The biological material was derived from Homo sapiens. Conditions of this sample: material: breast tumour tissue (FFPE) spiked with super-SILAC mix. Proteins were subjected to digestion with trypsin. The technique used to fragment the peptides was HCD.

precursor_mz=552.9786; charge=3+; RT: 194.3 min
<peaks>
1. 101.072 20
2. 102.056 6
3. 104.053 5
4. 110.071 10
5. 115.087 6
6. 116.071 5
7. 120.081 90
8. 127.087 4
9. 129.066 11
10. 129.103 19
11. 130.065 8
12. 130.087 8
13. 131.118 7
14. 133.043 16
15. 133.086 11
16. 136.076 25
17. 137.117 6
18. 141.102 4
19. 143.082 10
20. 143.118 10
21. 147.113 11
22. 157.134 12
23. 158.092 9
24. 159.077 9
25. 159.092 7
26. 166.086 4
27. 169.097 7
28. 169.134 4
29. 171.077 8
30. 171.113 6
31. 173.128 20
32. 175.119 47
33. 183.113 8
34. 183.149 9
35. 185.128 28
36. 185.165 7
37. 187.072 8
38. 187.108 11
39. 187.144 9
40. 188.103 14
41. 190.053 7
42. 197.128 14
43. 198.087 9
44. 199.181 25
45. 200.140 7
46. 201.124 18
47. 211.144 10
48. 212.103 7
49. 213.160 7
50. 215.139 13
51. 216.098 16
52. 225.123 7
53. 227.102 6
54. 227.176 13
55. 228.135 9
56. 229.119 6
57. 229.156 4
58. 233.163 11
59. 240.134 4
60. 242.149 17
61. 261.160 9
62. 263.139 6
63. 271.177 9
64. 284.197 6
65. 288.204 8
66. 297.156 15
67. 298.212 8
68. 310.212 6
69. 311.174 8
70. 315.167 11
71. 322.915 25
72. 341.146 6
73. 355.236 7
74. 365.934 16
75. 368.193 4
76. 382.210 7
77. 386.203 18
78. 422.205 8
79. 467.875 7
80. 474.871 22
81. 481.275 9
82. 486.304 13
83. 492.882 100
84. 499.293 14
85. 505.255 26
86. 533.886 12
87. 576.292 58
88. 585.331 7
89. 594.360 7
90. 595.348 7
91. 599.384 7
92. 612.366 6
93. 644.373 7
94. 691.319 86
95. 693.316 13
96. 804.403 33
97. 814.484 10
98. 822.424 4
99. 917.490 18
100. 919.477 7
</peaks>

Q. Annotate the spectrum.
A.
imm Q	101.072
imm C(cam)	133.043
y1-NH3	158.092
y1	175.119
a2	188.103
b2-H2O	198.087
b2	216.098
y2-NH3	271.177
VAL internal	284.197
y2	288.204
b3-H2O	297.156
ALL internal	298.212
b3	315.167
LLQ internal	355.236
b4-H2O	368.193
b4	386.203
b5-H2O	481.275
b5	499.293
y4	505.255
y5	576.292
b6-H2O	594.360
b6-NH3	595.348
b6	612.366
y6	691.319
y7	804.403
y8	917.490

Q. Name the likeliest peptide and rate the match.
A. NTVALLQLLDAGC[+57.0215]LR
Estimated probability: 0.99
Could also be: none